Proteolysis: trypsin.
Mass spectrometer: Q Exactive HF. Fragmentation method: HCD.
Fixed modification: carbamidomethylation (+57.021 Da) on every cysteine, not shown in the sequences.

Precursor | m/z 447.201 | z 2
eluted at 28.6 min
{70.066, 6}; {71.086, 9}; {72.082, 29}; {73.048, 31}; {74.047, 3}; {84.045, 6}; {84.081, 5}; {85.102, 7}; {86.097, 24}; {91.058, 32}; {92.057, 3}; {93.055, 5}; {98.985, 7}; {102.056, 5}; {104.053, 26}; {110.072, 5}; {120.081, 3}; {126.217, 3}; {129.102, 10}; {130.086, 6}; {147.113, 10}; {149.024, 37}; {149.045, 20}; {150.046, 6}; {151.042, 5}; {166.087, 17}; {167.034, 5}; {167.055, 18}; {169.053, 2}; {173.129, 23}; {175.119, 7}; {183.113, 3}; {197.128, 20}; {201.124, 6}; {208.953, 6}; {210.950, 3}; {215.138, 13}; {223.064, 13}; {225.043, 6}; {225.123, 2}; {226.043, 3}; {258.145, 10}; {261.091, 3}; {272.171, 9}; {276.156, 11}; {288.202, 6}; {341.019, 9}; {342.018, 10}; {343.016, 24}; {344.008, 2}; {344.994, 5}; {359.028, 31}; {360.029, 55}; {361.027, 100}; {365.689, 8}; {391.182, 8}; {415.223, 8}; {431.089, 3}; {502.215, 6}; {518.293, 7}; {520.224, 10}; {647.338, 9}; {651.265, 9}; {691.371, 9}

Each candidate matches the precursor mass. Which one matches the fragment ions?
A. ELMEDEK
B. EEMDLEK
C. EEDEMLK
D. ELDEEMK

Choice A (ELMEDEK).

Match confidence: confident
Ion assignments: immonium E-H2O 84.045, immonium K-NH3 84.081, immonium L/I 86.097, a1 102.056, immonium M 104.053, y1-H2O 129.102, y1-NH3 130.086, y1 147.113, a2 215.138, b2-H2O 225.123, y2-H2O 258.145, y2 276.156, y3 391.182, y4-H2O 502.215, y4 520.224, y5 651.265